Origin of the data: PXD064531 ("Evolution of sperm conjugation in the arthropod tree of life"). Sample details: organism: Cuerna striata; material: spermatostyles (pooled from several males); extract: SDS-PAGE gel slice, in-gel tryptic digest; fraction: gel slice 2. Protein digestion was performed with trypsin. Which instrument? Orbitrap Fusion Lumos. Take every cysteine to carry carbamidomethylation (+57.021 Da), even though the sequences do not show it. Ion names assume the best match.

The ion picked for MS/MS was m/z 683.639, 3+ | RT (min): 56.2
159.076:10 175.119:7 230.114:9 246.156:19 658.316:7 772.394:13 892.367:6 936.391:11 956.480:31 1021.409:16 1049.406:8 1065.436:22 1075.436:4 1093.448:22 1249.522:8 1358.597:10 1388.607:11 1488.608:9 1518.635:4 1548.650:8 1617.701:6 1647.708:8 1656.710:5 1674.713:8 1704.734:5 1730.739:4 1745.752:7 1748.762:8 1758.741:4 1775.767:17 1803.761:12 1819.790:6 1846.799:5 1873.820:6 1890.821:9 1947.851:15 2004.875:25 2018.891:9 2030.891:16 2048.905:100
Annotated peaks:
- 175.119: y1 +R
- 246.156: y2 +A
- 772.394: y7
- 956.480: y9 +PS
- 1388.607: y13
- 1548.650: y14 +C
- 1647.708: y15 +V
- 1748.762: y16 +T
- 1819.790: y17 +A
- 1890.821: y18 +A
- 1947.851: y19 +G
- 159.076: b2 +TG
- 230.114: b3 +A
- 1488.608: b15
- 1674.713: b17 +VS
- 1803.761: b18 +E
- 658.316: y6-17
- 1730.739: y16-18
- 1873.820: y18-17
- 1656.710: b17-18
- 1775.767: a18
- 2048.905: p
First choice: TGAATVCPPAEPSPNVSEAR + a calcium ion in place of two protons (+37.947 Da) (site open) (fairly high)
Protein: Uncharacterized protein (g.33576, A0A1B6GL70)
Observed mass: 2047.895 Da